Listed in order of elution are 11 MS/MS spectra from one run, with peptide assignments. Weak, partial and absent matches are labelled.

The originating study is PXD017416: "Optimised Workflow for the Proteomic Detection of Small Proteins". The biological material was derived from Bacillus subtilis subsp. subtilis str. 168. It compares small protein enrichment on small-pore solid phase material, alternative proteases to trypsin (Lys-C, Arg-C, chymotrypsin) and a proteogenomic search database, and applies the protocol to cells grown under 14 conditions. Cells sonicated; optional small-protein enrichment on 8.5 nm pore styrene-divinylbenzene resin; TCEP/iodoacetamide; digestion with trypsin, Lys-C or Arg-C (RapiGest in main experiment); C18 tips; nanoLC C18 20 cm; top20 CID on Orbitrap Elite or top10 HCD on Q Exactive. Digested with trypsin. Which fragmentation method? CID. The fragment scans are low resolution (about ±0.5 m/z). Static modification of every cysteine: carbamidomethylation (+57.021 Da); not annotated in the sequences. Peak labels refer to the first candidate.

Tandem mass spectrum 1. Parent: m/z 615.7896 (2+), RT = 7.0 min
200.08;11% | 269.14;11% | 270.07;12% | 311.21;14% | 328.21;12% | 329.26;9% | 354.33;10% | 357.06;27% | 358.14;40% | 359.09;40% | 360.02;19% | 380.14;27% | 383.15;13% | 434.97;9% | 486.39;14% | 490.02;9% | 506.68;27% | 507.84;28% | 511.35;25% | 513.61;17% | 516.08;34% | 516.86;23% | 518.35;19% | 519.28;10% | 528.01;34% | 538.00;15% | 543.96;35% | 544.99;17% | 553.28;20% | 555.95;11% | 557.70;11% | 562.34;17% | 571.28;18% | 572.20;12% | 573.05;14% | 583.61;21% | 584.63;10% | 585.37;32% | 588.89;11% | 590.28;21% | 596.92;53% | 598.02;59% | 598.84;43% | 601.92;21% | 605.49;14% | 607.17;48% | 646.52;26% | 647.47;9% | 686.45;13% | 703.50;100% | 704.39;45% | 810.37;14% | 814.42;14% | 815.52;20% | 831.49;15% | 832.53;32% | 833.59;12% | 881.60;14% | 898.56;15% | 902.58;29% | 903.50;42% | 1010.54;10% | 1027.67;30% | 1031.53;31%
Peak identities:
* 703.50 = y8
* 607.17 = prec-H2O²⁺
* 704.39 = y8 13C
* 903.50 = y10
* 585.37 = b6
* 832.53 = y9
* 1031.53 = y11
* 1027.67 = b11
* 646.52 = y7
* 511.35 = b5-NH3
* 518.35 = y5
* 898.56 = b10
* 810.37 = b9-NH3
* 311.21 = b3-NH3
* 686.45 = y8-NH3
* 328.21 = b3
* 833.59 = y9 13C
* 200.08 = b2
* 1010.54 = b11-NH3
* 647.47 = y7 13C
Proposed peptide: AQQAQ(deam)GGANAEGK
Certainty: possible, 45%
Other candidates: AQQ(deam)AQGGANAEGK (unlikely, 35%); AQQAQGGAN(deam)AEGK (unlikely, 10%)
The fragments leave the site open.
Observed mass: 1229.565 Da

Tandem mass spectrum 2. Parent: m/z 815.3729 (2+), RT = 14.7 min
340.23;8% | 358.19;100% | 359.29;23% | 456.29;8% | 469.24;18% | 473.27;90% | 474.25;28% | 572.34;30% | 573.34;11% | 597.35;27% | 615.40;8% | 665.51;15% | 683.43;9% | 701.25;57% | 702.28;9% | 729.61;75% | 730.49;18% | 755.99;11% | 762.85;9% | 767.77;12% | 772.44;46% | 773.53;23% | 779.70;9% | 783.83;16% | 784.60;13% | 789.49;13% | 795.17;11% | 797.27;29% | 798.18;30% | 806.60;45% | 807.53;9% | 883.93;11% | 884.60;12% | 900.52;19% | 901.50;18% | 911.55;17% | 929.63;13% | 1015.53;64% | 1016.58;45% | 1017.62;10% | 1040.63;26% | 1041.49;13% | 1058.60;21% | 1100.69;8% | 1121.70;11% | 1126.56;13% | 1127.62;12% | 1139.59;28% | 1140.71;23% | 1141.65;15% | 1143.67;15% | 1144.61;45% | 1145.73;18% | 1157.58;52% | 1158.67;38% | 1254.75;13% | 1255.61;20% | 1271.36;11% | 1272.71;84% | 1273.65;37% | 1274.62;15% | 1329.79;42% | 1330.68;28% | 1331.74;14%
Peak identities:
* 358.19 = b5 or y3
* 473.27 = y4
* 1272.71 = y11
* 729.61 = y14²⁺
* 1015.53 = y9
* 701.25 = y6 or y13²⁺
* 1157.58 = b12
* 772.44 = y7
* 1144.61 = y10
* 1016.58 = y9 13C
* 806.60 = prec-H2O²⁺
* 1329.79 = y12
* 1158.67 = b12 13C
* 1273.65 = y11 13C
* 572.34 = y5
* 1330.68 = y12 13C
* 1139.59 = b12-H2O
* 474.25 = y4 13C
* 597.35 = b7-H2O
* 1140.71 = b12-H2O 13C
* 773.53 = y7 13C
* 1058.60 = b11
* 1255.61 = y11-NH3 or b13-NH3
* 900.52 = y8
* 1145.73 = y10 13C
* 469.24 = b6-NH3
* 665.51 = y12²⁺
* 1126.56 = y10-H2O
* 573.34 = y5 13C
* 683.43 = y6-H2O
* 615.40 = b7
* 456.29 = y4-NH3
Proposed peptide: ATGAGQQ(deam)DQAEVDPNK
Certainty: possible, 55%
Other candidates: ATGAGQ(deam)QDQAEVDPNK (unlikely, 20%)
The fragments leave the site open.
Observed mass: 1628.731 Da

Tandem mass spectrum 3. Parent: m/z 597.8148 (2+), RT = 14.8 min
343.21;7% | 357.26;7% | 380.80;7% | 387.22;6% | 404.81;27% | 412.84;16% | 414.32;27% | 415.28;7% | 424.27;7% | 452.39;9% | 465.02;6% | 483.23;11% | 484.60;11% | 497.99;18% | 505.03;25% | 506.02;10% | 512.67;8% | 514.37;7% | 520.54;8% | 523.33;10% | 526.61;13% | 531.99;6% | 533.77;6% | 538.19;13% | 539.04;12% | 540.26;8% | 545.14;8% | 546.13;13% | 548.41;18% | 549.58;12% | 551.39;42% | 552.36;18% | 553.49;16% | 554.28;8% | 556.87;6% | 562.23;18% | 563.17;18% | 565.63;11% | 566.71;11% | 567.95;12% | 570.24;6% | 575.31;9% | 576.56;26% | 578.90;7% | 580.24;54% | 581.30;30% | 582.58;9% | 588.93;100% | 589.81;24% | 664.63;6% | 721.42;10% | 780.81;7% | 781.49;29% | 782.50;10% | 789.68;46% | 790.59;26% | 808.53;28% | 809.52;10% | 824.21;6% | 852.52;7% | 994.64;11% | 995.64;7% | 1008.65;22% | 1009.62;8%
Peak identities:
* 588.93 = prec-H2O²⁺
* 551.39 = y5
* 781.49 = b8
* 808.53 = y8
* 404.81 = y8²⁺
* 414.32 = y4
* 1008.65 = b10
* 548.41 = y11²⁺
* 497.99 = y10²⁺
* 552.36 = y5 13C
* 994.64 = y10
* 782.50 = b8 13C
* 721.42 = y7
* 809.52 = y8 13C
* 1009.62 = b10 13C
* 415.28 = y4 13C
* 852.52 = b9
* 995.64 = y10 13C
* 343.21 = y3
* 387.22 = b4
Proposed peptide: VTADSGIHARPA
Certainty: confident, 99%
Formula: C50H83N17O17
Theoretical neutral mass: 1193.6153 Da
Error: -0.2 ppm
Observed mass: 1193.615 Da

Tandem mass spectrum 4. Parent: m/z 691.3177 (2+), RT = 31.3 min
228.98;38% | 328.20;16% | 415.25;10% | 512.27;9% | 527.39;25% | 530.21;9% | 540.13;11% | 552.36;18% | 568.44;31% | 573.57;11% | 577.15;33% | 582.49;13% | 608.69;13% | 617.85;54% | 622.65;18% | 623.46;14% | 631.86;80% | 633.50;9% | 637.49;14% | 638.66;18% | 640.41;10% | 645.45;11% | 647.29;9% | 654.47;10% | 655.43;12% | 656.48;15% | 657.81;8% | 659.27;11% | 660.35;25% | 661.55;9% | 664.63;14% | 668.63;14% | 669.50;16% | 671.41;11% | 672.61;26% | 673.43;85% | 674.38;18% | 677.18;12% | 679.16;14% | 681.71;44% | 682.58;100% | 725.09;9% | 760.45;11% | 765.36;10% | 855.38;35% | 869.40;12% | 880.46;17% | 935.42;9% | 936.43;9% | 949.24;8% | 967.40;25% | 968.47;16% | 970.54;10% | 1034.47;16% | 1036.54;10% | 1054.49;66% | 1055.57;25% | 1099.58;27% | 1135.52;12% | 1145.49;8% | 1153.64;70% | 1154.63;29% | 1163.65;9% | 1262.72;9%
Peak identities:
* 682.58 = prec-H2O²⁺
* 631.86 = b11²⁺
* 1153.64 = y10
* 1054.49 = y9
* 228.98 = b2
* 855.38 = b8
* 577.15 = y10²⁺
* 568.44 = y10-H2O²⁺
* 1154.63 = y10 13C
* 1099.58 = b10
* 967.40 = y8
* 1055.57 = y9 13C
* 527.39 = y4
* 880.46 = y7
* 328.20 = b3
* 968.47 = y8 13C
* 1135.52 = y10-H2O
* 415.25 = b4
* 765.36 = y6
* 1262.72 = b11
Proposed peptide: VEVSSDTHPFYT
Certainty: confident, 99%
Formula: C62H88N14O22
Theoretical neutral mass: 1380.6198 Da
Error: +0.8 ppm
Observed mass: 1380.621 Da

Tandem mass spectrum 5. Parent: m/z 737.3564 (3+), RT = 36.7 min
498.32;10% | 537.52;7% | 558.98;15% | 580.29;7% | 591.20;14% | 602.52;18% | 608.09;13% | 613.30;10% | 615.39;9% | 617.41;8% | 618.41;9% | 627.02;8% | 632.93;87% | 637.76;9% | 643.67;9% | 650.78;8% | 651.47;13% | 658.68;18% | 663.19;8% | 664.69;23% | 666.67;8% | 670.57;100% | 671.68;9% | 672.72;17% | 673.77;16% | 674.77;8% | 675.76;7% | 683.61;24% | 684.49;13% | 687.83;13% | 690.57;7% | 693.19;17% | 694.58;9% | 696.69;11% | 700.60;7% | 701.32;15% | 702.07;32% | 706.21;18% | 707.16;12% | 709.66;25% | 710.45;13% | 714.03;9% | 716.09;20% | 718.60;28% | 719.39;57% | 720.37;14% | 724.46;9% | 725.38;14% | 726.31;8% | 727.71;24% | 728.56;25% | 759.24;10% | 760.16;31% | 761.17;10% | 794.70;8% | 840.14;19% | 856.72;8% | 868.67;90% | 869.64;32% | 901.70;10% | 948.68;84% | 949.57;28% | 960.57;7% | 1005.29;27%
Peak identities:
* 670.57 = y17³⁺
* 868.67 = y15²⁺
* 632.93 = y16³⁺
* 948.68 = y16²⁺
* 760.16 = y13²⁺
* 1005.29 = y17²⁺
* 709.66 = y12²⁺
* 840.14 = y14²⁺
* 602.52 = y10²⁺
* 558.98 = y9²⁺
* 617.41 = y5
* 700.60 = y12-H2O²⁺
* 960.57 = y8
Proposed peptide: EAICGCTTLSRDEVVEEIK as its M+1 isotope
Certainty: confident, 99%
Formula: C90H153N25O35S2
Theoretical neutral mass: 2208.0402 Da
Observed mass: 2209.047 Da (M+1 peak)

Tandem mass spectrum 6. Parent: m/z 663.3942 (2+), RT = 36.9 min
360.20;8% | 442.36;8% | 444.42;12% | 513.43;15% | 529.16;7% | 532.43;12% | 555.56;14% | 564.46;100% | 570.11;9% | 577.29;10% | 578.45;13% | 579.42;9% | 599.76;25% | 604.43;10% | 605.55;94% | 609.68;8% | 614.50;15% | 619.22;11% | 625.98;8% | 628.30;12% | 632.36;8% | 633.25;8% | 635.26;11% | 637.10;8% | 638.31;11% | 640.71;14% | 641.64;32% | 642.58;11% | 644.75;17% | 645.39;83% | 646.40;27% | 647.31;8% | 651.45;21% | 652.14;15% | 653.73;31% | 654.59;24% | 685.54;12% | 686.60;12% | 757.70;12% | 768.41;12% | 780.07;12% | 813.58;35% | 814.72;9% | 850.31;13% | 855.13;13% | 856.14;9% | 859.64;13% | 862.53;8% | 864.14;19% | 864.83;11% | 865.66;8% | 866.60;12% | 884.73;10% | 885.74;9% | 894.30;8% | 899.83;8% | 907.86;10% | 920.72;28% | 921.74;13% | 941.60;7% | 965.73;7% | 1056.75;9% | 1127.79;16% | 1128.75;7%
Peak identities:
* 564.46 = y13²⁺
* 813.58 = y9
* 641.64 = b8
* 1127.79 = y13
* 614.50 = y6
* 513.43 = b6
* 685.54 = y7
* 444.42 = y4
* 642.58 = b8 13C
* 884.73 = y10
* 814.72 = y9 13C
* 1056.75 = y12
* 442.36 = b5
* 529.16 = y12²⁺
* 1128.75 = y13 13C
* 941.60 = y11
Proposed peptide: VVAN(deam)GAGAAGIAIIK
Certainty: confident, 98%
Formula: C59H104N16O18
Theoretical neutral mass: 1324.7715 Da
Error: +1.8 ppm
Observed mass: 1324.774 Da

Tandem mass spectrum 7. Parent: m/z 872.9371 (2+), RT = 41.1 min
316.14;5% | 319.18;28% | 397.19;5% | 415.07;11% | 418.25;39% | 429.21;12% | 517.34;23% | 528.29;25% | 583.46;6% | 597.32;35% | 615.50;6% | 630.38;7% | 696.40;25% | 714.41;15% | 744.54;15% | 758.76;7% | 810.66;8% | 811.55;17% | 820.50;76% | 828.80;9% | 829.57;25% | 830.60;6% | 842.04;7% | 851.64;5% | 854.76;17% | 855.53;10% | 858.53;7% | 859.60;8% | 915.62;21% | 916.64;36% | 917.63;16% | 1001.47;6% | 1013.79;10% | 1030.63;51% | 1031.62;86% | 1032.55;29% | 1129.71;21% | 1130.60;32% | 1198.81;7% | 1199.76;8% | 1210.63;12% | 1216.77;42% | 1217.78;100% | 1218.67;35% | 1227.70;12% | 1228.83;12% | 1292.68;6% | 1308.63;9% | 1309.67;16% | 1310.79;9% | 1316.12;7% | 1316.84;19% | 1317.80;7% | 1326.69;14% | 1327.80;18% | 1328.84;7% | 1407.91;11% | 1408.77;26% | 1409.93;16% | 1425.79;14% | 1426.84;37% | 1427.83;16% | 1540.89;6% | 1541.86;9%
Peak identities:
* 1217.78 = y12
* 1031.62 = y10
* 418.25 = y4
* 1426.84 = b14
* 916.64 = y9
* 1218.67 = y12 13C
* 597.32 = b6-H2O
* 1130.60 = y11
* 1032.55 = y10 13C
* 319.18 = y3
* 1408.77 = b14-H2O
* 528.29 = b5
* 829.57 = b8
* 696.40 = b7-H2O
* 517.34 = y5
* 1316.84 = y13
* 1327.80 = b13
* 811.55 = b8-H2O
* 1409.93 = b14-H2O 13C
* 1427.83 = b14 13C
* 1309.67 = b13-H2O
* 917.63 = y9 13C
* 744.54 = y7
* 714.41 = b7
* 1210.63 = b12-H2O
* 429.21 = b4
* 1541.86 = b15
* 1199.76 = y12-H2O
* 859.60 = y8
* 630.38 = y6
* 858.53 = a9
* 1317.80 = y13 13C
* 1328.84 = b13 13C
* 1001.47 = b10
* 615.50 = b6
* 830.60 = b8 13C
Proposed peptide: LDAEVSVDGN(deam)NLVVN(deam)GK
Certainty: likely, 80%
Other candidates: LDAEVSVDGNNLVVN(deam)GK as its M+1 isotope (unlikely, 15%)
Deamidation and a 13C precursor both add about 1 Da.
Observed mass: 1743.860 Da

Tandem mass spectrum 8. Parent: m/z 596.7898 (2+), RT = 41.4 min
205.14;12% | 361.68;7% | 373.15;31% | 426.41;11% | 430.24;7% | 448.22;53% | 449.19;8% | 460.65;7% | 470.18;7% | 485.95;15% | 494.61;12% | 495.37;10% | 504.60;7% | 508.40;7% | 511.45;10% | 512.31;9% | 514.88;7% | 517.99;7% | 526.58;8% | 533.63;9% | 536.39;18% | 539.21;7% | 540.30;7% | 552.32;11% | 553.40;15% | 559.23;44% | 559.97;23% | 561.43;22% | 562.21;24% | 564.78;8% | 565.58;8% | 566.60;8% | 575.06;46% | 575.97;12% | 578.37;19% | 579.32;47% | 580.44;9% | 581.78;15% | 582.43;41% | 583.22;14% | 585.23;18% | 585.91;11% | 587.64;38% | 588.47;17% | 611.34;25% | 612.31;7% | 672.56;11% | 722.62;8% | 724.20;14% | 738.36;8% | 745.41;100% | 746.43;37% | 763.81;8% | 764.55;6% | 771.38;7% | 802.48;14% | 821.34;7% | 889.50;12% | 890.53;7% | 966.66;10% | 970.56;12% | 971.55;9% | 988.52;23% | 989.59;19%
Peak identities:
* 745.41 = b6
* 448.22 = y5
* 582.43 = b5
* 587.64 = prec-H2O²⁺
* 746.43 = b6 13C
* 611.34 = y6
* 988.52 = b9
* 802.48 = b7
* 889.50 = b8
* 970.56 = b9-H2O
* 205.14 = y2
* 971.55 = b9-H2O 13C
* 449.19 = y5 13C
* 890.53 = b8 13C
* 430.24 = y5-H2O
* 612.31 = y6 13C
Proposed peptide: PLEELYGSVEG
Certainty: confident, 99%
Formula: C53H81N11O20
Theoretical neutral mass: 1191.5659 Da
Error: -0.7 ppm
Observed mass: 1191.565 Da

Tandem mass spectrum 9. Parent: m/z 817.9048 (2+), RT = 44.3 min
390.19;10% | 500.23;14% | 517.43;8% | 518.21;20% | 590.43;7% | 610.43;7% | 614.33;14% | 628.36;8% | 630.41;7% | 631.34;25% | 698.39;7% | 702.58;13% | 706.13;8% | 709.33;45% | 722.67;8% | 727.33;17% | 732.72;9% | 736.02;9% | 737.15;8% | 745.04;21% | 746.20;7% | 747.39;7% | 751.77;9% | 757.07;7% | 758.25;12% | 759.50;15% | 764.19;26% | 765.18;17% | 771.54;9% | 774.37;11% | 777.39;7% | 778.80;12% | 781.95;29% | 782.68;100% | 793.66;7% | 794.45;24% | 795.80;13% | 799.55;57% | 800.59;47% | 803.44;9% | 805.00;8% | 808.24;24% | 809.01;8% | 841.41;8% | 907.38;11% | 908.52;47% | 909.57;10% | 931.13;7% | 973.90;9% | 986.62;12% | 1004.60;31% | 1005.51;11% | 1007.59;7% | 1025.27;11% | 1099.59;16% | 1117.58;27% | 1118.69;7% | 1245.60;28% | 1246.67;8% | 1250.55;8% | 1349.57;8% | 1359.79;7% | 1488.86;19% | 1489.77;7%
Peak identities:
* 908.52 = y7
* 709.33 = b8-H2O
* 1004.60 = b10
* 1245.60 = b12
* 1117.58 = b11
* 631.34 = y5
* 794.45 = y6
* 518.21 = y4
* 1488.86 = b14
* 727.33 = b8
* 1099.59 = b11-H2O
* 614.33 = y5-NH3
* 500.23 = y4-H2O
* 986.62 = b10-H2O
* 1005.51 = b10 13C
* 909.57 = y7 13C
* 390.19 = y3
* 841.41 = b9
* 628.36 = b7
* 1250.55 = y11
* 1246.67 = b12 13C
* 1349.57 = y12
* 1007.59 = y8
* 777.39 = y6-NH3
* 1359.79 = b13
* 610.43 = b7-H2O
* 1489.77 = b14 13C
* 1118.69 = b11 13C
Proposed peptide: IATVGDAVNYIQNQ(deam)Q
Certainty: likely, 80%
Other candidates: IATVGDAVNYIQN(deam)QQ (unlikely, 15%)
The fragments leave the site open.
Observed mass: 1633.795 Da

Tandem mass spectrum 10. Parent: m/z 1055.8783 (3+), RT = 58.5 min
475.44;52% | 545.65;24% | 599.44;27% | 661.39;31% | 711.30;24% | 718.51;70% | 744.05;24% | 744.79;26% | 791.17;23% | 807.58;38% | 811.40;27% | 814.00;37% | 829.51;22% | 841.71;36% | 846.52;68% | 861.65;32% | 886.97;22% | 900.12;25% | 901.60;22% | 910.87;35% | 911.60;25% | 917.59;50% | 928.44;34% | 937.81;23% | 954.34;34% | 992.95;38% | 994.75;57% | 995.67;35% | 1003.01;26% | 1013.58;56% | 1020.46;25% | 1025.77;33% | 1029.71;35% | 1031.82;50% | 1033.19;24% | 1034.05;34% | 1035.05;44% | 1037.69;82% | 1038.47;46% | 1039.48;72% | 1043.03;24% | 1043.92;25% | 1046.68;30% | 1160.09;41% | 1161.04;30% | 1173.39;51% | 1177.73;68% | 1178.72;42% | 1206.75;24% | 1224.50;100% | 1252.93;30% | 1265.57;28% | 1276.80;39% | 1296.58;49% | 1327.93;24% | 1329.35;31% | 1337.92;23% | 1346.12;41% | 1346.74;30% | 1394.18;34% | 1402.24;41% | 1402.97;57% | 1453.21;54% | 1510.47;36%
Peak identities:
* 1224.50 = b22²⁺
* 718.51 = y7
* 846.52 = y8
* 1177.73 = y11
* 994.75 = b18²⁺
* 1453.21 = b27²⁺
* 475.44 = y4
* 917.59 = y9
* 1296.58 = b24²⁺
* 1178.72 = y11 13C
* 1402.24 = b26²⁺
* 1160.09 = b21²⁺
* 1346.12 = b25²⁺
* 1276.80 = y12
* 841.71 = b7
* 1025.77 = b9
* 661.39 = y6
* 1252.93 = b23²⁺
* 1046.68 = y10
* 599.44 = b5
* 829.51 = y8-NH3
Proposed peptide: QQTKIELIASENFVSEAVMEAQGSVLTNK as its M+1 isotope
Certainty: probable, 95%
Formula: C136H226N36O48S
Theoretical neutral mass: 3163.6071 Da
Observed mass: 3164.613 Da (M+1 peak)

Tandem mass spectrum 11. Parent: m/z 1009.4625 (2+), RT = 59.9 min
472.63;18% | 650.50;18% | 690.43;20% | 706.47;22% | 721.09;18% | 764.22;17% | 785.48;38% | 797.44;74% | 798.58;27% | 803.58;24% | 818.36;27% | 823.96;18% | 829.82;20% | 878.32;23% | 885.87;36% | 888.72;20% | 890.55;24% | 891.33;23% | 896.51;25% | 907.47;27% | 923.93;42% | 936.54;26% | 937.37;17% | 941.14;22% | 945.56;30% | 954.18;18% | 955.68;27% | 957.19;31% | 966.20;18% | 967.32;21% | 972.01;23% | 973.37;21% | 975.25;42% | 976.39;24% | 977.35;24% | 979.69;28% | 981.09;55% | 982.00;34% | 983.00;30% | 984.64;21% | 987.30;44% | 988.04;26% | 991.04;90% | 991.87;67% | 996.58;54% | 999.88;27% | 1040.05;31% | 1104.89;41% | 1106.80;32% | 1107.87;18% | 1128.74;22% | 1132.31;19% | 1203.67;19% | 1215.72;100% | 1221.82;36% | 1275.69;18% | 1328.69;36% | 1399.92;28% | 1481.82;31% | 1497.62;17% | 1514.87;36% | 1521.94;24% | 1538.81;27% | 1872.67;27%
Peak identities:
* 1215.72 = y11
* 797.44 = y7
* 785.48 = b8-H2O
* 1221.82 = b12
* 1328.69 = y12
* 1514.87 = y14
* 1399.92 = y13
* 798.58 = y7 13C
* 896.51 = y8
* 803.58 = b8
* 890.55 = b9
* 1128.74 = y10
* 690.43 = b7
* 1203.67 = b12-H2O
* 650.50 = y6
* 1497.62 = b14
Proposed peptide: N(deam)SSTIDALSTMVM(ox)EGSMVK
Certainty: likely, 70%
Other candidates: N(deam)SSTIDALSTMVMEGSM(ox)VK (unlikely, 25%)
The fragments leave the site open.
Observed mass: 2016.910 Da